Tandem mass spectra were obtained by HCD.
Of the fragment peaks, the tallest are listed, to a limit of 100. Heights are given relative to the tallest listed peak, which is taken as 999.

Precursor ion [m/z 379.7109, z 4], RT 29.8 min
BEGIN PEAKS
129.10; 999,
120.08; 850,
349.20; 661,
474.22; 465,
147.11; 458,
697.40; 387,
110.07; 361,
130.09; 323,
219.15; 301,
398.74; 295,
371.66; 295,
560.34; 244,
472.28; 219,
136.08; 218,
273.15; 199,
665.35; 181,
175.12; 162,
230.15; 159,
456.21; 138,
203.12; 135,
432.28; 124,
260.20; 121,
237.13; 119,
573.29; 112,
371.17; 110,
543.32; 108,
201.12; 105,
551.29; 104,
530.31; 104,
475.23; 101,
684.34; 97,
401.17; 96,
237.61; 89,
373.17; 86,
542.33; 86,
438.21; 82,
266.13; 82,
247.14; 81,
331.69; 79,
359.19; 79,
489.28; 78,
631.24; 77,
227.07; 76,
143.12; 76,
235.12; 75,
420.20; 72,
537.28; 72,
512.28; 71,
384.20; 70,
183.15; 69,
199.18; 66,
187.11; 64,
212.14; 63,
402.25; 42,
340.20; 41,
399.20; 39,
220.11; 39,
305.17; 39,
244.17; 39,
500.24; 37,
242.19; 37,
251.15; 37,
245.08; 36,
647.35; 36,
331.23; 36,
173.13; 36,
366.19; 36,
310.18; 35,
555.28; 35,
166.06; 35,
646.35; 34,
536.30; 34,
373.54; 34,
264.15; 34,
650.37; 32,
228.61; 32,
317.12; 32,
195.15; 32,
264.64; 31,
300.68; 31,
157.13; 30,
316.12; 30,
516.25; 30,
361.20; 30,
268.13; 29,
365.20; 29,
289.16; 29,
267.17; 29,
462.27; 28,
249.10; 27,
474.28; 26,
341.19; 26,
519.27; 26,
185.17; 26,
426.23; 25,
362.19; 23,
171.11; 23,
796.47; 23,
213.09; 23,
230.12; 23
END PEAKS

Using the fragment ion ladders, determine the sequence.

For the precursor at m/z 379.7109 in charge state 4+, the neutral mass is 1514.814 Da.

Take water plus a proton (19.018) as the start and read the y series from the C-terminus:
y1 147.11: +128.09 = K
y2 260.20: +113.09 = L/I
y3 331.23: +71.03 = A
y4 432.28: +101.05 = T
y5 560.34: +128.06 = Q
y6 697.40: +137.06 = H
y7 796.47: +99.07 = V
From the end of the y ladder to the whole peptide (MH+): 719.35 = residues left unassigned

The b series goes from the N-terminus, and its starting value is a proton (1.007):
b2 230.15: +229.14 = a gap that may be K + T (this step gives no order)
b3 359.19: +129.04 = E
b4 474.22: +115.03 = D
b5 573.29: +99.07 = V

From b 573.29, y 796.47 and the neutral mass: 147.07 = F

From these steps alone: [229.14]EDVFVHQTALK. Each L may be isoleucine.

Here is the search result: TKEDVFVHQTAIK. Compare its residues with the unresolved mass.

229.14 Da is TK, whose residues add up to 229.143.
The peptide's calculated mass is 1514.809 Da.

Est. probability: 99%
Assigned peaks:
147.11,y1
260.20,y2
331.23,y3
432.28,y4
560.34,y5
697.40,y6
349.20,y6^2+
796.47,y7
398.74,y7^2+
472.28,y8^2+
230.15,b2
359.19,b3
474.22,b4
237.61,b4^2+
573.29,b5
362.19,b9^3+
129.10,y1-H2O
130.09,y1-NH3
242.19,y2-H2O
542.33,y5-H2O
543.32,y5-NH3
340.20,y6-H2O^2+
212.14,b2-H2O
456.21,b4-H2O
228.61,b4-H2O^2+
555.28,b5-H2O
219.15,int(VF-CO)
227.07,int(ED-H2O)
230.12,int(QT)
237.13,int(VH)
245.08,int(ED)
247.14,int(VF)
266.13,int(HQ)
365.20,int(VHQ)
373.17,int(KED)
384.20,int(FVH)
438.21,int(HQTA)
110.07,Imm-H
120.08,Imm-F